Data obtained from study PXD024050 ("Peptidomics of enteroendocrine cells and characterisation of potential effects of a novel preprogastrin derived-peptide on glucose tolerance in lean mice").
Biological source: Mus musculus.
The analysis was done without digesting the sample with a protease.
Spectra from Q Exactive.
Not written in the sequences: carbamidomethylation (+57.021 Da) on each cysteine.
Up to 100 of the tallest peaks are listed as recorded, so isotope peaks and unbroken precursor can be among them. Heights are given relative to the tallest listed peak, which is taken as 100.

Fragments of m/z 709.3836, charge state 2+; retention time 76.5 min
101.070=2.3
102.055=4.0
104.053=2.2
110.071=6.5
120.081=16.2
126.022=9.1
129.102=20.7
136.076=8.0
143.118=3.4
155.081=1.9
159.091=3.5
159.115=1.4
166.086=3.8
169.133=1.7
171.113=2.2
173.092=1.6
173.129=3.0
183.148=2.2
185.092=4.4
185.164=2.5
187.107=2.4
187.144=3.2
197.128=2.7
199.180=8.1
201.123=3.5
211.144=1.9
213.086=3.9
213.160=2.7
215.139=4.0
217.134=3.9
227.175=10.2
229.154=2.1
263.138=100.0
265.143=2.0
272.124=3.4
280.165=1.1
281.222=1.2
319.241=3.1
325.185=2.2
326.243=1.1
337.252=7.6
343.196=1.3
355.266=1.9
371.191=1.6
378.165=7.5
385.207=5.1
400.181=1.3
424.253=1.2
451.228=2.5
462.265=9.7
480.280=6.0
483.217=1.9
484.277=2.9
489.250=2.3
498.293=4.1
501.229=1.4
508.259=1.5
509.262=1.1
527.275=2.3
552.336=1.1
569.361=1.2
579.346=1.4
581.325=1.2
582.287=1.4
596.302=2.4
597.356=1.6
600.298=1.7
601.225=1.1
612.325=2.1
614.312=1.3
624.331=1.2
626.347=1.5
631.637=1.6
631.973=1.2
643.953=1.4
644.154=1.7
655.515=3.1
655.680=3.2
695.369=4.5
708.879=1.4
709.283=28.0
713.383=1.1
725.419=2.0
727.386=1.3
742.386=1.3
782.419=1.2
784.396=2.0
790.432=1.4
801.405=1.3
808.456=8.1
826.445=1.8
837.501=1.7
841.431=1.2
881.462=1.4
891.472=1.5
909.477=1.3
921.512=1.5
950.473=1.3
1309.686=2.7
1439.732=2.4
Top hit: ILVGDVGATITDPF (confidence 0.99)
Calculated mass: 1416.7500 Da
Precursor error: +1.8 ppm
Intensity explained: 49%
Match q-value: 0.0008
Order not fixed by the main ion series: G4-D5, G7-A8, T9-T11
Peak labels:
- immonium F, 120.081
- internal AT-H2O, 155.081
- y1, 166.086
- internal AT, 173.092
- internal DP-CO, 185.092
- internal LV-CO, 185.164
- internal TI-CO, 187.144
- internal TI-H2O, 197.128
- a2, 199.180
- internal DP, 213.086
- internal LV, 213.160
- internal TI, 215.139
- b2, 227.175
- y2, 263.138
- internal VGD, 272.124
- b3, 326.243
- internal GATI, 343.196
- internal VGDV, 371.191
- y3, 378.165
- internal LVGD, 385.207
- b5-H2O, 480.280
- b5, 498.293
- a6, 569.361
- b6-H2O, 579.346
- b6, 597.356
- b8, 725.419
- b9-H2O, 808.456